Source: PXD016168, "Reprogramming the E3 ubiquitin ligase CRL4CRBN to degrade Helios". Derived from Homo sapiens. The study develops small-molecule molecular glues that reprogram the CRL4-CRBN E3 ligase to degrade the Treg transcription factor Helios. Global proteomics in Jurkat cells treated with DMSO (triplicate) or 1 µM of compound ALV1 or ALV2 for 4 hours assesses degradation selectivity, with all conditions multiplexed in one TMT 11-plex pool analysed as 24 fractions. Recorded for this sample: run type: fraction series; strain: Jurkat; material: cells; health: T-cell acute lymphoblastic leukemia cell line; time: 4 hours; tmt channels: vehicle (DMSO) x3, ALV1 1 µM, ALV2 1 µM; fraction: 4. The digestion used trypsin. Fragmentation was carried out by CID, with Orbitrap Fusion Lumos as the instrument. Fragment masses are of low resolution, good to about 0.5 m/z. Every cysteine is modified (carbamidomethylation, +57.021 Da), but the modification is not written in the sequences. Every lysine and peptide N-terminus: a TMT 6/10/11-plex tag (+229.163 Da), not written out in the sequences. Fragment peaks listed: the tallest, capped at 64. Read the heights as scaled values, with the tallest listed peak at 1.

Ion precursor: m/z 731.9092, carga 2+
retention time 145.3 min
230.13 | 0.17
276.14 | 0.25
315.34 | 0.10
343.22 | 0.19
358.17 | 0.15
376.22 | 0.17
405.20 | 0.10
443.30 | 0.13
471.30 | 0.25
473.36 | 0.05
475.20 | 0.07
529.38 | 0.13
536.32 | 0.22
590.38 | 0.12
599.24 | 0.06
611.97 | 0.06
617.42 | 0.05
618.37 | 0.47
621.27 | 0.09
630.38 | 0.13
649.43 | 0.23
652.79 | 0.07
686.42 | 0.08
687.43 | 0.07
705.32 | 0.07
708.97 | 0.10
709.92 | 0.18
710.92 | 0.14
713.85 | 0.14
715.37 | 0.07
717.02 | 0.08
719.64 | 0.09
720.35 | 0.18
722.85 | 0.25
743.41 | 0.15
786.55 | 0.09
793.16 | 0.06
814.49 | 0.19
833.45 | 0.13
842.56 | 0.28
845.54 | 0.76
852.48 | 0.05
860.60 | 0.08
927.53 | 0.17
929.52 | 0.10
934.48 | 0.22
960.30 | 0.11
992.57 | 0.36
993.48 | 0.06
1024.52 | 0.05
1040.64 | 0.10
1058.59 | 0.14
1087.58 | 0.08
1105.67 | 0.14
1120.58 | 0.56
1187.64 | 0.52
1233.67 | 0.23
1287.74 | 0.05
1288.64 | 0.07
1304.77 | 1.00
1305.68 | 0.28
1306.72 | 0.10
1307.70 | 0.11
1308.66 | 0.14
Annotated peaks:
mz,ion
276.14,y2
315.34,a1
343.22,b1
405.20,y3
529.38,b2
621.27,y5
630.38,b3
715.37,a4
720.35,y6
722.85,p-H2O++
743.41,b4
814.49,a5
833.45,y7
842.56,b5
929.52,b6
934.48,y8
1040.64,b7-H2O
1058.59,b7
1120.58,y9
1187.64,b8
1288.64,b9
Sequence: LWTLVSEQ[+0.9840]TR
Probability correct: 99%
PTMs: deamidation on Q8; Chemical formula: C63[13C]4H108N15[15N]O20; Mass error: +0.6 ppm; Intensity explained: 35%; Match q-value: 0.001; Taxon: Homo sapiens; Neutral mass: 1461.804 Da; Order not fixed by the main ion series: none